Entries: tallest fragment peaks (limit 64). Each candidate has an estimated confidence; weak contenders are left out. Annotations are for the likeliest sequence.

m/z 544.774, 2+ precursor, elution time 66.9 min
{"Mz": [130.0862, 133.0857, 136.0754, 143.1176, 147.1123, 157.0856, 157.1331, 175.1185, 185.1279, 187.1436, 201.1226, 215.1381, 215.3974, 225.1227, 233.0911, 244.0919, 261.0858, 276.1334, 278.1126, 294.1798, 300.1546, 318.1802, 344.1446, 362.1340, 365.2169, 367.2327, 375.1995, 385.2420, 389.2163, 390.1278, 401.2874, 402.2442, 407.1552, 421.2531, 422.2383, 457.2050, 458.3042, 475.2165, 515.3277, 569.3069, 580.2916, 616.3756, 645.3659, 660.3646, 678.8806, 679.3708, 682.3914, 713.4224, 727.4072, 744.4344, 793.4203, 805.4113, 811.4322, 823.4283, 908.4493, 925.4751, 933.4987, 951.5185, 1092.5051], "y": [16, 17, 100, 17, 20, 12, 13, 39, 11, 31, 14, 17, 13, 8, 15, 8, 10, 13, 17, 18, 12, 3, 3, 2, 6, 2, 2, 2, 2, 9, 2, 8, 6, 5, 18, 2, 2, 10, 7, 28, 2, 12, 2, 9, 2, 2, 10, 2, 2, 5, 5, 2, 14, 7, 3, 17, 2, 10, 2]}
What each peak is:
imm. Y: 136.0754
y5: 569.3069
y1: 147.1123
y4: 422.2383
y2: 294.1798
b2: 278.1126
y8: 925.4751
y1-NH3: 130.0862
y7: 811.4322
internal FGA: 276.1334
b2-NH3: 261.0858
y6: 682.3914
b3-NH3: 390.1278
internal NE: 244.0919
b3: 407.1552
y3: 365.2169
y7-H2O: 793.4203
y8-NH3: 908.4493
internal LFG: 318.1802
internal LFGA: 389.2163
Leading candidate: YNELFGAFK - confident, 99%
Modifications: none | Molecular formula: C53H73N11O14 | Monoisotopic mass: 1087.5338 Da | Share of listed intensity explained: 50% | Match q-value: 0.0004 | Stretches of unproven order: none

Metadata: Cleaved with trypsin. Note that the instrument was Q Exactive.